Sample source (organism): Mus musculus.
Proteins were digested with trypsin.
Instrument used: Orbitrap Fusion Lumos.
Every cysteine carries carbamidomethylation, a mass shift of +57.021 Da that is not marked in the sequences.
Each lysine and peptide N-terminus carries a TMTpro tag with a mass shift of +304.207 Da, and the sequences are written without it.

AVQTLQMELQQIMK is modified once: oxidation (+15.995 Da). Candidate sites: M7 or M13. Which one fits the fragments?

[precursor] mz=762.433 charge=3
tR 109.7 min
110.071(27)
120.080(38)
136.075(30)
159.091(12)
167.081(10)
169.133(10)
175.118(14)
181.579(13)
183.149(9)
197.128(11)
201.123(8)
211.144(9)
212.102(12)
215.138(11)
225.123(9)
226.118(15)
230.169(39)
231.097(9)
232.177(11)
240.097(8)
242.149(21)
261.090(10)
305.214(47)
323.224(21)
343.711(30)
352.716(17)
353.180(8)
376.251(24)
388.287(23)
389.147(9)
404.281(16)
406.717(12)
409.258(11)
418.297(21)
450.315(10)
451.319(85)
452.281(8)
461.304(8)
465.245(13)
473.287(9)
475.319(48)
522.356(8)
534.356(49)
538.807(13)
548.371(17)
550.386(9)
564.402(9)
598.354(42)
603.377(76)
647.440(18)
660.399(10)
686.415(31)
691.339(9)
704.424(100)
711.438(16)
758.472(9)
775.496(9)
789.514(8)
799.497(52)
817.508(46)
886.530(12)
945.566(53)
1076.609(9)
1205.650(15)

The modification is located at M13, i.e. AVQTLQMELQQIM[Oxidation]K. Looking at y2 at 598.354, y3 at 711.438 and b8 at 1205.650, the match is with M13, not with M7.

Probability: 99%
Peaks accounted for:
704.424: b4
451.319: y1
603.377: b3
945.566: b6
799.497: b5-H2O
534.356: y2-CH4SO
475.319: b2
305.214: whole tag
817.508: b5
598.354: y2
686.415: b4-H2O
376.251: b1
242.149: internal LQ
647.440: y3-CH4SO
711.438: y3
1205.650: b8
197.128: internal TL-H2O
215.138: internal TL
261.090: internal ME
775.496: y4-CH4SO
389.147: internal QME
1076.609: b7
789.514: a5